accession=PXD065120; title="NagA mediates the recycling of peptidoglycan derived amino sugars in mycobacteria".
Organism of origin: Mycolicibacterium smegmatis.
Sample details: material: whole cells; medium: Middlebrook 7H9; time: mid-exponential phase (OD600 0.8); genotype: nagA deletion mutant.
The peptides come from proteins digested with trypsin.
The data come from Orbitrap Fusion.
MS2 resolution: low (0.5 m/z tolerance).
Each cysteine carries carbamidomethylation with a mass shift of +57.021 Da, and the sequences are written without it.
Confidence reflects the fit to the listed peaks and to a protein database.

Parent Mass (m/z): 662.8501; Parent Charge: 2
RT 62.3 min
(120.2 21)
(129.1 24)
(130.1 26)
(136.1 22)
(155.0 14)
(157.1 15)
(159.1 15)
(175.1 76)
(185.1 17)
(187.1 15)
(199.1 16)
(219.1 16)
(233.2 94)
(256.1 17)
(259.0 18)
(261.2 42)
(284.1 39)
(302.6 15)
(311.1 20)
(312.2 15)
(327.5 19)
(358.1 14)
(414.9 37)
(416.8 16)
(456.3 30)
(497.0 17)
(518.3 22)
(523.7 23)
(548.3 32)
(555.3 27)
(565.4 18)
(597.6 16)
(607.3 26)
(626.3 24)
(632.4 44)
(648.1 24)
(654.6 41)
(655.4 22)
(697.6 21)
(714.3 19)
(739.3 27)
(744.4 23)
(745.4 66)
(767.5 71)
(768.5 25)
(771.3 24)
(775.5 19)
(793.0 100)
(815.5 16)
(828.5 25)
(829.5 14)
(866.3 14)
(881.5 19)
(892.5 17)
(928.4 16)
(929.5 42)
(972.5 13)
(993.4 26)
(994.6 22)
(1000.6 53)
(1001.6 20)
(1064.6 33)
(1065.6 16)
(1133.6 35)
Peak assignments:
mz,ion
175.1,y1 +R
518.3,y4 +TLE
632.4,y5 +N
745.4,y6 +L
892.5,y7 +M(ox)
993.4,y8 +T
1064.6,y9 +A
261.2,b2 +LF
157.1,y1-18
1133.6,b10-17
233.2,a2
120.2,imm(F)
1065.6,y9 isotope
Proposed peptide: LFATM(ox)LNTLER
Chance of being right: 0.99
Molecular formula: C58H97N15O18S | Theoretical neutral mass: 1323.6857 Da | Precursor mass error: -0.0 ppm | Explained intensity: 29% | Source protein: Acetyl-CoA acetyltransferase (MSMEG_6008, A0R4Z5) | Location: 347-357 | Species: Mycolicibacterium smegmatis | Precursor neutral mass: 1323.686 Da | Order not shown by the fragments: L1-F2, T8-E10